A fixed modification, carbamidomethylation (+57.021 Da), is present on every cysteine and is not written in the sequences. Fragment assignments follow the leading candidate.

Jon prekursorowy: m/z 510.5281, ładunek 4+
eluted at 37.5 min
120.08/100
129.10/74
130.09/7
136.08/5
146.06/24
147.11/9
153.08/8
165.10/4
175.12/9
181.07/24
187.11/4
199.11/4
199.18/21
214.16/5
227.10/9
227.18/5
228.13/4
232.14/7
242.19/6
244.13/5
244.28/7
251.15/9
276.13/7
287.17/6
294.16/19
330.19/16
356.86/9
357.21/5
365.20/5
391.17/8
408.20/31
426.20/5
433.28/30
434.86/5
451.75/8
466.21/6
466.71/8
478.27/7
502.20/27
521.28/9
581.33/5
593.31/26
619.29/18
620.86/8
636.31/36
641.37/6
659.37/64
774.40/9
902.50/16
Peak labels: y1 +K 147.11, y4 +TGK 433.28, y6 +PE 659.37, y6++ 330.19, y7 +D 774.40, y8 +K 902.50, y8++ 451.75, b1 +(+43.01)-H 181.07, b2 +L 294.16, b3 +N 408.20, b4 +L 521.28, b5 +D 636.31, y1-H2O 129.10, y1-NH3 130.09, b3-NH3 391.17, b5-NH3 619.29, a1 153.08, int(PE-CO) 199.11, int(LI-CO) 199.18, int(PE) 227.10, int(LI) 227.18, int(LN) 228.13, int(IK) 242.19, int(KD) 244.13, int(FQ) 276.13, int(TGK) 287.17, int(IKD) 357.21, imm. F 120.08
Candidate peptides:
1. (+43.01)-HLNLDFQLIKDPETGKK: fairly confident
PTMs: carbamylation on the N-terminus; Molecular formula: C91H147N25O28; Precursor mass error: -0.7 ppm; Explained intensity: 74%; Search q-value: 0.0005; Order taken from the database: F6-I9, P12-E13, T14-K16

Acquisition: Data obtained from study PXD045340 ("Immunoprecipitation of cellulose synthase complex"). The sample was taken from Arabidopsis thaliana. Experimental condition: material: seedlings; genotype: expressing LTi6b-GFP; treatment: control bait LTi6b-GFP; time: 10 days old; extract: GFP-Trap immunoprecipitation, on-bead trypsin digest. The protease here was trypsin. The spectra come from Q Exactive, and fragmentation was by HCD.